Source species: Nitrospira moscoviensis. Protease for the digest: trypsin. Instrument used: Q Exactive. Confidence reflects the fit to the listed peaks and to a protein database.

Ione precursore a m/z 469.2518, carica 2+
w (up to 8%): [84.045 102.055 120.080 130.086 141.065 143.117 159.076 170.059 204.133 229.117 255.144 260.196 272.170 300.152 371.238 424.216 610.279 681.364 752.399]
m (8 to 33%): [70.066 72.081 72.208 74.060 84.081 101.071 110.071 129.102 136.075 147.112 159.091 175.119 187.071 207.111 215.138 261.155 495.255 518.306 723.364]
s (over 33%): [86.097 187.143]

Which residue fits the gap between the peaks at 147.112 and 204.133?
The peaks are 57.021 apart, matching glycine (G) with residue mass 57.021.

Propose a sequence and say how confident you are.
TILDAYGGK (very high, 99%)

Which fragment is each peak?
147.112 = y1, 204.133 = y2, 261.155 = y3, 424.216 = y4, 495.255 = y5, 610.279 = y6, 723.364 = y7, 215.138 = b2, 129.102 = y1-H2O, 130.086 = y1-NH3, 74.060 = a1, 187.143 = a2, 159.076 = DA-CO internal, 187.071 = DA internal, 229.117 = LD internal, 300.152 = LDA internal, 84.081 = imm. K-NH3, 86.097 = imm. L/I, 136.075 = imm. Y

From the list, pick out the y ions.
y1, y2, y3, y4, y5, y6 and y7.

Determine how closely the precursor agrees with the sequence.
The deviation from the calculated m/z of 469.2531 is -2.8 ppm.

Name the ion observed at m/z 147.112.
Peak at m/z 147.112, assigned y1: the last residue (K), charge 1+.

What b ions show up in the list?
b2.